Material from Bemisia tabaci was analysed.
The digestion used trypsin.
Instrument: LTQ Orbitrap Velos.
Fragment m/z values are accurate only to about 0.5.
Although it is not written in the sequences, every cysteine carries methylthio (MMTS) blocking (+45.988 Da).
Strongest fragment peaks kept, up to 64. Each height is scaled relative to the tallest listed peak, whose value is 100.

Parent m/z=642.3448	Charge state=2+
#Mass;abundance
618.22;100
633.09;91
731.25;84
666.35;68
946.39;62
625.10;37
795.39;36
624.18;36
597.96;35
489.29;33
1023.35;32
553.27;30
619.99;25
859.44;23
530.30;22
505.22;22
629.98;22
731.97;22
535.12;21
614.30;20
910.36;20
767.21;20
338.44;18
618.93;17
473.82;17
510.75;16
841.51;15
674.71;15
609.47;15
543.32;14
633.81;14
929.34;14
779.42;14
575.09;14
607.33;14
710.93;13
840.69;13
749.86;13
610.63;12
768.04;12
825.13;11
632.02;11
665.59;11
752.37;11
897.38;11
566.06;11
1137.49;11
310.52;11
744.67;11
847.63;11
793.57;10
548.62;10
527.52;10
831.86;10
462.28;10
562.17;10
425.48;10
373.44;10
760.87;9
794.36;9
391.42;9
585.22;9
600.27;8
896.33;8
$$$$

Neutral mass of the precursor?
Neutral mass: 1282.675 Da; formula: (m/z − 1.00728) × 2.

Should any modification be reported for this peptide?
Yes. Modification(s): cyclisation to pyroglutamate on the N-terminus.

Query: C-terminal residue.
Lysine (K)

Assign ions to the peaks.
- 618.22: y5
- 633.09: precursor-H2O(2+)
- 731.25: y6
- 666.35: b6
- 946.39: y8
- 795.39: b7
- 489.29: y4
- 1023.35: b9
- 553.27: b5
- 859.44: y7
- 530.30: y9(2+)
- 910.36: b8
- 473.82: y8(2+)
- 1137.49: b10
- 600.27: y5-H2O

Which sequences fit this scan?
(pyro)-QLISQIEDLNK (0.99)